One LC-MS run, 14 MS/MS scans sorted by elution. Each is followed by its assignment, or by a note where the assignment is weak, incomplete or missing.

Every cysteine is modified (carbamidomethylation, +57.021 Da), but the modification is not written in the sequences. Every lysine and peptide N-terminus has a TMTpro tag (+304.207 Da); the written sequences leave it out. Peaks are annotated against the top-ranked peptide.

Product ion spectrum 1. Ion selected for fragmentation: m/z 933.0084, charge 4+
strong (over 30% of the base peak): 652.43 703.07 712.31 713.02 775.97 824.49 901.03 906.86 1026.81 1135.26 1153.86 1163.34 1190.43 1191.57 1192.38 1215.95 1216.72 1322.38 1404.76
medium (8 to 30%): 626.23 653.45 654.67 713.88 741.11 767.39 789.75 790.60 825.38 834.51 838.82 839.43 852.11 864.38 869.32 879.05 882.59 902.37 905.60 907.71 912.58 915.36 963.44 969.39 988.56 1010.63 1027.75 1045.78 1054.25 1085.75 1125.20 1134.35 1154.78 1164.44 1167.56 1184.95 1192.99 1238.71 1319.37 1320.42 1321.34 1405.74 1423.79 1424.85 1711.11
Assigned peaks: 652.43 [y4] | 767.39 [y5] | 824.49 [y6] | 1010.63 [y8] | 1404.76 [y12] | 703.07 [y12 2+] | 1125.20 [y17 2+] | 1153.86 [y18 2+] | 1423.79 [b9] | 741.11 [b10 2+] | 789.75 [b11 2+] | 882.59 [b13 2+] | 1163.34 [b15 2+] | 775.97 [b15 3+] | 864.38 [b18 3+] | 969.39 [b21 3+] | 988.56 [b22 3+] | 1045.78 [b24 3+] | 905.60 [y7-H2O] | 834.51 [b3-NH3] | 712.31 [b9 2+ or y16-H2O 3+] | 1026.81 [b23 3+ or y15 2+] | 653.45 [y4 iso1] | 825.38 [y6 iso1] | 1424.85 [b9 iso1]
Ranking:
* GGKEEAAGDGPVSEKPPAESVGN(deam)GGSK, probability 95%

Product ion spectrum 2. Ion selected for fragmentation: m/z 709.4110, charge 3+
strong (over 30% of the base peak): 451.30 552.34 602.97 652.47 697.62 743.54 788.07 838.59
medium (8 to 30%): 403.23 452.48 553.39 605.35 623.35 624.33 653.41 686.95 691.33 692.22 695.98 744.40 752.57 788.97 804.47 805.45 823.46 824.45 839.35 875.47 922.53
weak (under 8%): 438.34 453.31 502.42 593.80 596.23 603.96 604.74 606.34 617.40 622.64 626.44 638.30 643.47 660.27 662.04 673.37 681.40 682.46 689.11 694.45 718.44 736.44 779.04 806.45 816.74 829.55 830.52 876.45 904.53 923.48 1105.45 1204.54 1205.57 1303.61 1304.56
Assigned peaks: 451.30 [y1] | 552.34 [y2] | 623.35 [y3] | 736.44 [y4] | 823.46 [y5] | 922.53 [y6] | 626.44 [y9 2+] | 662.04 [y10 2+] | 691.33 [b4] | 804.47 [b5] | 875.47 [b6] | 1105.45 [b8] | 1204.54 [b9] | 602.97 [b9 2+] | 1303.61 [b10] | 652.47 [b10 2+] | 695.98 [b11 2+] | 752.57 [b12 2+] | 788.07 [b13 2+] | 838.59 [b14 2+] | 605.35 [y3-H2O] | 805.45 [y5-H2O] | 904.53 [y6-H2O] | 673.37 [b4-H2O] | 593.80 [b9-H2O 2+] | 686.95 [b11-H2O 2+] | 743.54 [b12-H2O 2+] | 829.55 [b14-H2O 2+] | 452.48 [y1 iso1] | 624.33 [y3 iso1] | 824.45 [y5 iso1] | 876.45 [b6 iso1] | 923.48 [y6 iso1] | 1205.57 [b9 iso1] | 1304.56 [b10 iso1]
Ranking:
* GVETIAN(deam)DVVSLATK, probability 95%

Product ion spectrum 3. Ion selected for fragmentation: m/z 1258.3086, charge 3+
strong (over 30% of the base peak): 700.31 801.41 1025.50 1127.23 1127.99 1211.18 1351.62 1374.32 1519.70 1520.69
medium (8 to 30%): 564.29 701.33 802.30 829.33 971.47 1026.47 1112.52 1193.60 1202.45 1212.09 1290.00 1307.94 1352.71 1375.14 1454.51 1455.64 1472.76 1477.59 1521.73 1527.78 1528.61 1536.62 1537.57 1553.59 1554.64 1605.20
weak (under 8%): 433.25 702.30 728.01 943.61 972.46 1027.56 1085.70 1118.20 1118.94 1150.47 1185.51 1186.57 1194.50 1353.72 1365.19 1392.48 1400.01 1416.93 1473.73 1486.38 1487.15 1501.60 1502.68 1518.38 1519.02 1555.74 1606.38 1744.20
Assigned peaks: 700.31 [y6] | 801.41 [y7] | 971.47 [y9] | 1185.51 [y11] | 728.01 [y14 2+] | 1127.23 [y22 2+] | 1211.18 [y24 2+] | 1290.00 [y26 2+] | 1374.32 [y28 2+] | 1605.20 [y33 2+] | 433.25 [b2] | 564.29 [b3] | 829.33 [b6] | 1025.50 [b8] | 1193.60 [b10] | 1351.62 [b12] | 1519.70 [b14] | 1486.38 [b29 2+] | 1536.62 [b30 2+] | 1365.19 [y28-H2O 2+] | 1150.47 [b22-H2O 2+] | 1527.78 [b30-H2O 2+] | 701.33 [y6 iso1] | 802.30 [y7 iso1] | 972.46 [y9 iso1] | 1026.47 [b8 iso1] | 1194.50 [b10 iso1] | 1352.71 [b12 iso1] | 1520.69 [b14 iso1]
Ranking:
* GAMPPAPVPAGTPAPPGPATMM(ox)PDGTLGLTPPTTER with an M+1 precursor, probability 35%
* GAMPPAPVPAGTPAPP(ox)GPATMMPDGTLGLTPPTTER with an M+1 precursor, probability 30%
* GAMPPAPVPAGTPAPPGPATM(ox)MPDGTLGLTPPTTER with an M+1 precursor, probability 20%
The site of the modification is ambiguous.

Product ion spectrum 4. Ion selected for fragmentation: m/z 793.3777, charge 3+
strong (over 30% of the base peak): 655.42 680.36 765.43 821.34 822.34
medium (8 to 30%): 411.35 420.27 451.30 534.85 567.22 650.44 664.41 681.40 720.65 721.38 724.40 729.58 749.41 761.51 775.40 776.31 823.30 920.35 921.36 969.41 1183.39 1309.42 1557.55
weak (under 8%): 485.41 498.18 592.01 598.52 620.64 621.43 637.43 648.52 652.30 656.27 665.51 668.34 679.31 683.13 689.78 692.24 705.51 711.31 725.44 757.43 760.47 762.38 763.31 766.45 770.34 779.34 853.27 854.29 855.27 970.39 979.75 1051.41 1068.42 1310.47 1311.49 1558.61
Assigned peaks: 498.18 [y3] | 724.40 [y5] | 821.34 [y6] | 411.35 [y6 2+] | 920.35 [y7] | 598.52 [y10 2+] | 705.51 [y12 2+] | 420.27 [b1] | 668.34 [b3] | 854.29 [b4] | 969.41 [b5] | 1068.42 [b6] | 534.85 [b6 2+] | 1183.39 [b7] | 664.41 [b9 2+] | 729.58 [b10 2+] | 1557.55 [b11] | 779.34 [b11 2+] | 720.65 [b10-H2O 2+] | 770.34 [b11-H2O 2+] | 655.42 [b9-H2O 2+ or y11 2+] | 725.44 [y5 iso1] | 822.34 [y6 iso1] | 855.27 [b4 iso1] | 921.36 [y7 iso1] | 970.39 [b5 iso1] | 1558.61 [b11 iso1]
Ranking:
* N(deam)TFWDVDGSMVPPEWHR, probability 98%

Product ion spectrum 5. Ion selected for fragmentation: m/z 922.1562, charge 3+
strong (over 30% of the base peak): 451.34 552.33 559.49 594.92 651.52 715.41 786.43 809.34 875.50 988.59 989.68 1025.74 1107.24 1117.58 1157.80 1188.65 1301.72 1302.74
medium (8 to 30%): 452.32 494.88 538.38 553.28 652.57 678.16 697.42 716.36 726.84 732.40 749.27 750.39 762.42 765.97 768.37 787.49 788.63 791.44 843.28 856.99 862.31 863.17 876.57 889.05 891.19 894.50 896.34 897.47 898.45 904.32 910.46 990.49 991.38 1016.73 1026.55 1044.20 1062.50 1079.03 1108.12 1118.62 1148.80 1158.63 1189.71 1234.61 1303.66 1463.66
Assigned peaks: 451.34 [y1] | 552.33 [y2] | 715.41 [y3] | 786.43 [y4] | 1062.50 [y6] | 1234.61 [y8] | 1463.66 [y10] | 732.40 [y10 2+] | 889.05 [y13 2+] | 762.42 [b4] | 875.50 [b5] | 988.59 [b6] | 1117.58 [b7] | 559.49 [b7 2+] | 1188.65 [b8] | 594.92 [b8 2+] | 1301.72 [b9] | 651.52 [b9 2+] | 765.97 [b11 2+] | 1025.74 [b16 2+] | 1107.24 [b17 2+] | 1157.80 [b18 2+] | 697.42 [y3-H2O] | 897.47 [y5-H2O] | 1016.73 [b16-H2O 2+] | 452.32 [y1 iso1] | 553.28 [y2 iso1] | 716.36 [y3 iso1] | 787.49 [y4 iso1] | 876.57 [b5 iso1] | 989.68 [b6 iso1] | 1118.62 [b7 iso1] | 1189.71 [b8 iso1] | 1302.74 [b9 iso1]
Ranking:
* VTEQLIEAINN(deam)GDFEAYTK, probability 90%
* VTEQLIEAIN(deam)NGDFEAYTK, probability 10%
The site of the modification is ambiguous.

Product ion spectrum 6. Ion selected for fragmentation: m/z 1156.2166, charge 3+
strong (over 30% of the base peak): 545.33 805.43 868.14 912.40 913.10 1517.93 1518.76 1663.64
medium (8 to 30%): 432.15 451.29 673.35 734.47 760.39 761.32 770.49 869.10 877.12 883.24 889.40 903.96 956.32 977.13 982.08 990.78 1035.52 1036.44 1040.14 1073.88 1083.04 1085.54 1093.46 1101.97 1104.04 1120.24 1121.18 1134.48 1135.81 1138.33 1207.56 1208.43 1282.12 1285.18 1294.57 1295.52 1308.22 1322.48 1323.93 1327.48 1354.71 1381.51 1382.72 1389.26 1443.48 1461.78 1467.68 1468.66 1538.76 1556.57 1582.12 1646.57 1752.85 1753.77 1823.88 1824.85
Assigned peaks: 432.15 [y3] | 545.33 [y4] | 673.35 [y5] | 760.39 [y6] | 889.40 [y7] | 1036.44 [y8] | 1294.57 [y10] | 1381.51 [y11] | 1468.66 [y12] | 805.43 [b5] | 1207.56 [b9] | 1354.71 [b10] | 1467.68 [b11] | 1538.76 [b12] | 1752.85 [b14] | 877.12 [b14 2+] | 1823.88 [b15] | 912.40 [b15 2+] | 1517.93 [b26 2+] | 1646.57 [b28 2+] | 868.14 [b14-H2O 2+] | 1208.43 [b9 iso1] | 1753.77 [b14 iso1] | 1824.85 [b15 iso1]
Ranking:
* GEGQEPAFSFLATLASSSSEEM(ox)ESQLQER with an M+1 precursor, probability 99%

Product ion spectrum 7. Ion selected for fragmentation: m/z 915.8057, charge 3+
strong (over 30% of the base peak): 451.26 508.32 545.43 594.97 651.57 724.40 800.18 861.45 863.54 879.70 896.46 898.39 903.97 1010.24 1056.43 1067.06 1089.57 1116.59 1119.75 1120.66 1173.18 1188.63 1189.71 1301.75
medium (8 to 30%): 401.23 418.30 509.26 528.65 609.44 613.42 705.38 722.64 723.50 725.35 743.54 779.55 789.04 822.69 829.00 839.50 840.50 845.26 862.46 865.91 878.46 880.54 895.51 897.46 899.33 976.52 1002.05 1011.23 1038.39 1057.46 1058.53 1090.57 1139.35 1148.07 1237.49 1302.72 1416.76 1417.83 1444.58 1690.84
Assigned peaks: 451.26 [y1] | 508.32 [y2] | 609.44 [y3] | 724.40 [y4] | 839.50 [y5] | 896.46 [y6] | 1056.43 [y7] | 528.65 [y7 2+] | 1444.58 [y10] | 722.64 [y10 2+] | 779.55 [y11 2+] | 829.00 [y12 2+] | 418.30 [b1] | 705.38 [b4] | 861.45 [b6] | 976.52 [b7] | 1089.57 [b8] | 545.43 [b8 2+] | 1188.63 [b9] | 594.97 [b9 2+] | 1301.75 [b10] | 651.57 [b10 2+] | 1416.76 [b11] | 789.04 [b12 2+] | 1119.75 [b18 2+] | 1148.07 [b19 2+] | 878.46 [y6-H2O] | 1038.39 [y7-H2O] | 509.26 [y2 iso1] | 725.35 [y4 iso1] | 840.50 [y5 iso1] | 862.46 [b6 iso1] | 897.46 [y6 iso1] | 1057.46 [y7 iso1] | 1090.57 [b8 iso1] | 1189.71 [b9 iso1] | 1302.72 [b10 iso1] | 1417.83 [b11 iso1]
Ranking:
* ISAEGVDIVLDCLCGDN(deam)TGK, probability 98%

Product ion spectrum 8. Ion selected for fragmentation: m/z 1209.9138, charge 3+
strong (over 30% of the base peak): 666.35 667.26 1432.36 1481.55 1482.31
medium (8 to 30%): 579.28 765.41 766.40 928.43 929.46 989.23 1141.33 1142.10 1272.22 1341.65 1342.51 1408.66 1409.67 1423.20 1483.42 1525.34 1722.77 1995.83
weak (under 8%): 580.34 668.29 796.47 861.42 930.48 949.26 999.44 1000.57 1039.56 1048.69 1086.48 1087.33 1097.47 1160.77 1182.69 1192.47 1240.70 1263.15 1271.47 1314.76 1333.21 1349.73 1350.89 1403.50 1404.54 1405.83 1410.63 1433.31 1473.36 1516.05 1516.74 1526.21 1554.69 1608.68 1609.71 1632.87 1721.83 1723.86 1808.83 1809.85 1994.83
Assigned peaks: 579.28 [y5] | 666.35 [y6] | 765.41 [y7] | 928.43 [y8] | 999.44 [y9] | 1086.48 [y10] | 1403.50 [y13] | 1632.87 [y15] | 1408.66 [b10] | 1608.68 [b12] | 1721.83 [b13] | 1808.83 [b14] | 1048.69 [b17 2+] | 1141.33 [b19 2+] | 1314.76 [b22 2+] | 1481.55 [b25 2+] | 989.23 [b16-H2O 2+] | 1039.56 [b17-H2O 2+] | 580.34 [y5 iso1] | 667.26 [y6 iso1] | 929.46 [y8 iso1] | 1087.33 [y10 iso1] | 1404.54 [y13 iso1] | 1409.67 [b10 iso1] | 1609.71 [b12 iso1] | 1809.85 [b14 iso1]
Ranking:
* AM(ox)TPEQEETASLLSSVTQGMESAYVSPSGYR with an M+1 precursor, probability 75%
* AMTP(ox)EQEETASLLSSVTQGMESAYVSPSGYR with an M+1 precursor, probability 10%
The site of the modification is ambiguous.

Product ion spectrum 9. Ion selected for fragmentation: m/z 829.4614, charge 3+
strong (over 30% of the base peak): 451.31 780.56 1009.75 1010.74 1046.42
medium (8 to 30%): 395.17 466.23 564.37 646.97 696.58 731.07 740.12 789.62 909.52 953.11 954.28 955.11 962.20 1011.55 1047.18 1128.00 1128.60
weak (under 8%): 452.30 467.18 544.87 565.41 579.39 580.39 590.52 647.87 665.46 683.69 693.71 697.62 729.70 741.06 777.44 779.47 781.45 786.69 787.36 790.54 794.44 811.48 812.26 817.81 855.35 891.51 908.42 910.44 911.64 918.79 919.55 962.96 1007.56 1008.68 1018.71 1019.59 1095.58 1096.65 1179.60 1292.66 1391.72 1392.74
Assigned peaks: 451.31 [y1] | 564.37 [y2] | 665.46 [y3] | 794.44 [y4] | 909.52 [y5] | 1008.68 [y6] | 1095.58 [y7] | 1179.60 [b9] | 590.52 [b9 2+] | 1292.66 [b10] | 646.97 [b10 2+] | 1391.72 [b11] | 696.58 [b11 2+] | 740.12 [b12 2+] | 789.62 [b13 2+] | 911.64 [b15 2+] | 962.20 [b16 2+] | 1018.71 [b17 2+] | 777.44 [y4-NH3] | 891.51 [y5-H2O] | 731.07 [b12-H2O 2+] | 780.56 [b13-H2O 2+] | 953.11 [b16-H2O 2+] | 1009.75 [b17-H2O 2+] | 452.30 [y1 iso1] | 565.41 [y2 iso1] | 910.44 [y5 iso1] | 1096.65 [y7 iso1] | 1392.74 [b11 iso1]
Ranking:
* TAASEAACLIVSVDETIK, probability 90%

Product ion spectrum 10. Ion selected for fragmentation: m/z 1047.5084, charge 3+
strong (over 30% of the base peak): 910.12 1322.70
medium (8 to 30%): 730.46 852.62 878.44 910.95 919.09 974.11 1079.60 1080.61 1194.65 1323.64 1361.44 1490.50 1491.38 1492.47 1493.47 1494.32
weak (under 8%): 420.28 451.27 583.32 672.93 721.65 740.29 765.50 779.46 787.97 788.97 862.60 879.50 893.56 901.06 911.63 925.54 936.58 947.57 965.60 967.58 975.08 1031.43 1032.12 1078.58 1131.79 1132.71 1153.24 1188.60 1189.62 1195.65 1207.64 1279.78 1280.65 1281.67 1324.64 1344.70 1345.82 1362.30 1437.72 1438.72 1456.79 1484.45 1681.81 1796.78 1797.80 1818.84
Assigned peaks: 451.27 [y1] | 765.50 [y3] | 893.56 [y5] | 1079.60 [y6] | 1194.65 [y7] | 1437.72 [y9] | 787.97 [y10 2+] | 1818.84 [y12] | 910.12 [y12 2+] | 967.58 [y13 2+] | 1279.78 [y19 2+] | 1361.44 [y20 2+] | 420.28 [b1] | 583.32 [b2] | 779.46 [b4] | 878.44 [b5] | 965.60 [b6] | 1078.58 [b7] | 1207.64 [b8] | 1322.70 [b9] | 974.11 [b14 2+] | 1031.43 [b15 2+] | 1153.24 [b17 2+] | 1188.60 [b18 2+] | 1345.82 [b20 2+] | 901.06 [y12-H2O 2+] | 947.57 [b6-H2O] | 852.62 [b12 2+ or y11-H2O 2+] | 879.50 [b5 iso1] | 1080.61 [y6 iso1] | 1195.65 [y7 iso1] | 1323.64 [b9 iso1] | 1438.72 [y9 iso1]
Ranking:
* DYPVVSIEDPFDQDDWGAWQK, carrying a sodium ion in place of a proton (+21.982 Da) at an undetermined site, probability 90%

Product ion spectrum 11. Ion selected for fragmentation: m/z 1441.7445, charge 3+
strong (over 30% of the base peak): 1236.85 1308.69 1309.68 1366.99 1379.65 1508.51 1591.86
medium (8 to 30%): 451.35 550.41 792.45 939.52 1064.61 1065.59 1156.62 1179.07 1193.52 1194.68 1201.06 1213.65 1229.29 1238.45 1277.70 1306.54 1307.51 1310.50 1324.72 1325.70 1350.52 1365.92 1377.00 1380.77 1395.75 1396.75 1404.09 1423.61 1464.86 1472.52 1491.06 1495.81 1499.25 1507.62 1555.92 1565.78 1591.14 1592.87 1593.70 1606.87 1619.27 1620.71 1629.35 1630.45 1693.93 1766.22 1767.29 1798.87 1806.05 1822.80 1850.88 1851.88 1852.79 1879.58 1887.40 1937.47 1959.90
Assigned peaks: 451.35 [y1] | 550.41 [y2] | 792.45 [y4] | 939.52 [y5] | 1324.72 [y8] | 1395.75 [y9] | 1959.90 [y14] | 1201.06 [y18 2+] | 1236.85 [y19 2+] | 1423.61 [y23 2+] | 1472.52 [y24 2+] | 1507.62 [y25 2+] | 1565.78 [y26 2+] | 1064.61 [b7] | 1193.52 [b8] | 1308.69 [b9] | 1379.65 [b10] | 1591.86 [b12] | 1850.88 [b15] | 1350.52 [b23 2+] | 1766.22 [b30 2+] | 1887.40 [b32 2+] | 1606.87 [y11-NH3] | 1806.05 [y13-NH3] | 1619.27 [b28-NH3 2+ or b28-H2O 2+] | 1309.68 [b9 iso1] | 1325.70 [y8 iso1] | 1380.77 [b10 iso1] | 1396.75 [y9 iso1] | 1592.87 [b12 iso1] | 1851.88 [b15 iso1]
Ranking:
* NFTQGLVEDAPDGSDASQLLHQAEVAQQEFLEVK with an M+1 precursor, probability 60%
* N(deam)FTQGLVEDAPDGSDASQLLHQAEVAQQEFLEVK, probability 20%
* NFTQ(deam)GLVEDAPDGSDASQLLHQAEVAQQEFLEVK, probability 10%
The extra dalton could be deamidation or an isotope peak.

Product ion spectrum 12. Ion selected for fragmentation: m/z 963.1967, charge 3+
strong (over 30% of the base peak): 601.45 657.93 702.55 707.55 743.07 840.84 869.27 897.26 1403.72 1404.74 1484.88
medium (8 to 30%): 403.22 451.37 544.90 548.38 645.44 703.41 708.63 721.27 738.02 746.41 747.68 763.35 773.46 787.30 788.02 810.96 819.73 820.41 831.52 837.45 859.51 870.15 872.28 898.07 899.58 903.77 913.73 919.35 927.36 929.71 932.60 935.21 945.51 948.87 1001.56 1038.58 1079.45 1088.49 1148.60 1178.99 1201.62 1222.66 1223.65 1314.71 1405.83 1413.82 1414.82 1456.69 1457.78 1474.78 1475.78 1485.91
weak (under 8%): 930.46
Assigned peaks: 403.22 [y3] | 645.44 [y5] | 773.46 [y6] | 1001.56 [y8] | 1148.60 [y9] | 1403.72 [y12] | 702.55 [y12 2+] | 1474.78 [y13] | 738.02 [y13 2+] | 787.30 [y14 2+] | 746.41 [b4] | 859.51 [b5] | 1088.49 [b7] | 1201.62 [b8] | 601.45 [b8 2+] | 1314.71 [b9] | 657.93 [b9 2+] | 1413.82 [b10] | 707.55 [b10 2+] | 1484.88 [b11] | 743.07 [b11 2+] | 1178.99 [b19 2+] | 810.96 [b13-H2O 2+] | 935.21 [b15-H2O 2+] | 831.52 [a5] | 1404.74 [y12 iso1] | 1414.82 [b10 iso1] | 1475.78 [y13 iso1] | 1485.91 [b11 iso1]
Ranking:
* IN(deam)NVIDNLIVAPGTFEVQIEEVR, probability 65%
* INN(deam)VIDNLIVAPGTFEVQIEEVR, probability 30%
The site of the modification is ambiguous.

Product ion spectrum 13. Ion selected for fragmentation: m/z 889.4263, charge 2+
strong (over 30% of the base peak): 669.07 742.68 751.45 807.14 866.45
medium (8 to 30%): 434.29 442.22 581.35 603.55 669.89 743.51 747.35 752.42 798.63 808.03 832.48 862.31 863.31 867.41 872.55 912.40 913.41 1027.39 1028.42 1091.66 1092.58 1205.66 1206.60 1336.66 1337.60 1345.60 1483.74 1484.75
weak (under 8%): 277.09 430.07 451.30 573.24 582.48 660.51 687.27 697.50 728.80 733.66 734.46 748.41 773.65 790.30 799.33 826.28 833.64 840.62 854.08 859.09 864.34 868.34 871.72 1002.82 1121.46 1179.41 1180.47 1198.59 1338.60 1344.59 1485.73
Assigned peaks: 442.22 [y3] | 573.24 [y4] | 687.27 [y5] | 912.40 [y7] | 1027.39 [y8] | 1344.59 [y11] | 434.29 [b1] | 581.35 [b2] | 751.45 [b4] | 866.45 [b5] | 1091.66 [b7] | 1205.66 [b8] | 1336.66 [b9] | 1483.74 [b10] | 277.09 [y2-H2O] | 1180.47 [y10-NH3] | 582.48 [b2 iso1] | 752.42 [b4 iso1] | 867.41 [b5 iso1] | 1028.42 [y8 iso1] | 1092.58 [b7 iso1] | 1206.60 [b8 iso1]
Ranking:
* EFGIDPQNMFEF, probability 99%

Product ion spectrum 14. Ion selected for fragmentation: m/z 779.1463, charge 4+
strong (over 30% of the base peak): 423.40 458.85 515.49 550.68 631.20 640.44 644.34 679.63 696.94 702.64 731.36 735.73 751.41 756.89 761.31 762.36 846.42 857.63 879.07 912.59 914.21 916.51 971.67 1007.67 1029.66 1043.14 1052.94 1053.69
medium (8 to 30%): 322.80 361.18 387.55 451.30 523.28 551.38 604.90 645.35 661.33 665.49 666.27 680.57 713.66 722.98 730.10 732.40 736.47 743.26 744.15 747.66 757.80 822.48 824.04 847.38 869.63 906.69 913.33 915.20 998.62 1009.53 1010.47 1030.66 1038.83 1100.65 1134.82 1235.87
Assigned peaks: 361.18 [y3] | 644.34 [y6] | 322.80 [y6 2+] | 731.36 [y7] | 846.42 [y8] | 1009.53 [y9] | 822.48 [y14 2+] | 879.07 [y15 2+] | 1007.67 [y17 2+] | 1043.14 [y18 2+] | 661.33 [b3] | 916.51 [b6] | 1029.66 [b7] | 1100.65 [b8] | 857.63 [b13 2+] | 914.21 [b14 2+] | 971.67 [b15 2+] | 1052.94 [b16 2+] | 1134.82 [b17 2+] | 1235.87 [b19 2+] | 998.62 [y17-H2O 2+] | 645.35 [y6 iso1] | 732.40 [y7 iso1] | 847.38 [y8 iso1] | 1010.47 [y9 iso1] | 1030.66 [b7 iso1]
Ranking:
* VEQIAAIAQELNELDYYDSPSVN(deam)AR, probability 95%

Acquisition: The sample material stems from Homo sapiens. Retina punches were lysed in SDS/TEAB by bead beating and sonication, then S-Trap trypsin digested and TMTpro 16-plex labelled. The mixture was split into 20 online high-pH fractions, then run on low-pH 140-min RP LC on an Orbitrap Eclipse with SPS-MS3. Recorded for this sample: material: retina (macular punch inferior to fovea); mixed in multiplex: post-mortem interval 12 h and 18 h, 7 donors; fraction: high pH fraction 25% acetonitrile. Protein digestion was performed with trypsin. Acquired on Orbitrap Eclipse with CID. Low-resolution MS/MS; allow 0.5 m/z on fragment masses.